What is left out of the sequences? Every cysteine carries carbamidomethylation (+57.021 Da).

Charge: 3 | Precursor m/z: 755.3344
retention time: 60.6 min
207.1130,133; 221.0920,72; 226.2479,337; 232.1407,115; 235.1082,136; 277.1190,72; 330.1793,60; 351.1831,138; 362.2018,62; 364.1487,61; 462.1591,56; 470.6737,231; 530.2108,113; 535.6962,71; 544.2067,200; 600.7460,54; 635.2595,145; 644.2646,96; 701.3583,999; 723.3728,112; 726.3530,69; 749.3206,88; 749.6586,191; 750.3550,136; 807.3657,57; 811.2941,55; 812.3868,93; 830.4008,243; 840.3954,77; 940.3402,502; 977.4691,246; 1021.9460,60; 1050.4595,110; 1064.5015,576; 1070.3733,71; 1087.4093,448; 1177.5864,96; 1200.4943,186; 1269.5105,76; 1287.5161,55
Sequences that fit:
1. NSNHDENEFISFEPNQNTK (probable, 90%)
Mods: none; Theoretical neutral mass: 2262.9778 Da; Share of listed intensity explained: 79%; Cleavages seen: 8 of 18; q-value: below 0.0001; Measured neutral mass: 2262.981 Da
Fragment annotation:
207.1130 internal SF-CO
235.1082 internal SF
277.1190 internal EF
351.1831 y6^2
362.2018 y3
364.1487 internal SFE
462.1591 b8-NH3^2
470.6737 b8^2
535.6962 b9-NH3^2
544.2067 b9^2
600.7460 b10^2
635.2595 b11-H2O^2
644.2646 b11^2
701.3583 y6
749.6586 prec-NH3^3
811.2941 b7
812.3868 y7-H2O
830.4008 y7
940.3402 b8
977.4691 y8
1064.5015 y9
1070.3733 b9-NH3
1087.4093 b9
1177.5864 y10
1200.4943 b10
1269.5105 b11-H2O
1287.5161 b11

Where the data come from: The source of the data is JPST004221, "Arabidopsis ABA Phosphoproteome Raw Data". The sample analysed here came from Arabidopsis thaliana. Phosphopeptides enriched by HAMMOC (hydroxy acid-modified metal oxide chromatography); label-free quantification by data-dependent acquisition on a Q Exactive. Sample conditions: strain: Col-0; genotype: wild type; material: shoot; treatment: abscisic acid (ABA); dose: 50 µM; time: 90 min; extract: phosphopeptide enrichment (HAMMOC). Protein digestion was performed with trypsin. Spectra were recorded on Q Exactive using HCD fragmentation.